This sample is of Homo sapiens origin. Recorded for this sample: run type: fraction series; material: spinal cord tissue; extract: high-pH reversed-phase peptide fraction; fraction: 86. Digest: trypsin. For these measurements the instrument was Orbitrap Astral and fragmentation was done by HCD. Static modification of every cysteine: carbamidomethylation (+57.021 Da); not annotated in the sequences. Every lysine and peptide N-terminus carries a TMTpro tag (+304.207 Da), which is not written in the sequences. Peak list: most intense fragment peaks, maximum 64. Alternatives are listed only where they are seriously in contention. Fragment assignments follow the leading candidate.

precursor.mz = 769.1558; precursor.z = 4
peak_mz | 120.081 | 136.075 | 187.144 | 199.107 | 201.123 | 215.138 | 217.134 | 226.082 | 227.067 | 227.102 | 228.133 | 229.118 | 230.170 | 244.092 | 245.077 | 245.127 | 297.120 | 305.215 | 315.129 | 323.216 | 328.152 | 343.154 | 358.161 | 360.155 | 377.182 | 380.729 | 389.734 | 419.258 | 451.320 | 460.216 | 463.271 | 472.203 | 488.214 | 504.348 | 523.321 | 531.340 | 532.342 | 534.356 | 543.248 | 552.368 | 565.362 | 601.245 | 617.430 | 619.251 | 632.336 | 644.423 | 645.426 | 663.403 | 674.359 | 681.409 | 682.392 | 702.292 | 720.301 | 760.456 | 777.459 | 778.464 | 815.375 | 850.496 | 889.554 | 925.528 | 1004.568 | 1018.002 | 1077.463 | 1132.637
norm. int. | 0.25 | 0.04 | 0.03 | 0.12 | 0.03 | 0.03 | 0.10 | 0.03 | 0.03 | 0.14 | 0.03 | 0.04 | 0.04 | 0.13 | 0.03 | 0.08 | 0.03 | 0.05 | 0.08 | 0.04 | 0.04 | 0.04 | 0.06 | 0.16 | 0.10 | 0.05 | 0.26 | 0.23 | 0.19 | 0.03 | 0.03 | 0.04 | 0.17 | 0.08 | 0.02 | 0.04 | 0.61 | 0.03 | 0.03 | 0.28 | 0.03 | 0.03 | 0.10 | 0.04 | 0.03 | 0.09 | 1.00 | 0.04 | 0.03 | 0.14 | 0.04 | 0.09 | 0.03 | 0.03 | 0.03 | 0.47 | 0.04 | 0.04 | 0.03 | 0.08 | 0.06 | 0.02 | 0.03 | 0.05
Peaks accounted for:
- y1 +K, 451.320
- y2 +T, 552.368
- y3 +E, 681.409
- y4 +P, 778.464
- y4^2, 389.734
- y5 +F, 925.528
- y5^2, 463.271
- b1 +N, 419.258
- b2 +L, 532.342
- b3 +I, 645.426
- b5 +PF, 889.554
- b6 +D, 1004.568
- b7 +Q, 1132.637
- y2-H2O, 534.356
- y3-H2O, 663.403
- y4-H2O, 760.456
- y4-H2O^2, 380.729
- a2, 504.348
- a3, 617.430
- int. TI-CO, 187.144
- int. PE-CO, 199.107
- int. DL-CO, 201.123
- int. TI, 215.138
- int. PF-CO, 217.134
- int. ED-H2O, 227.067
- int. PE, 227.102
- int. LN, 228.133
- int. DL, 229.118
- int. DQ, 244.092
- int. ED, 245.077
- int. PF, 245.127
- int. NEA-H2O, 297.120
- int. NEA, 315.129
- int. PET, 328.152
- int. IED, 358.161
- int. PFD, 360.155
- int. EDLN, 472.203
- int. PFDQ, 488.214
- int. PFDQM, 619.251
- int. PFDQMT, 720.301
- imm F, 120.081
- tag ion, 305.215
Peptide matches:
* NLIPFDQMTIEDLNEAFPETK	near certain
Modifications: only the fixed ones
Error: -1.1 ppm
Intensity explained: 86%
Source protein: ATP synthase peripheral stalk subunit d, mitochondrial (ATP5PD, O75947)
Protein positions: 124-144
Species: Homo sapiens
Observed mass: 3072.594 Da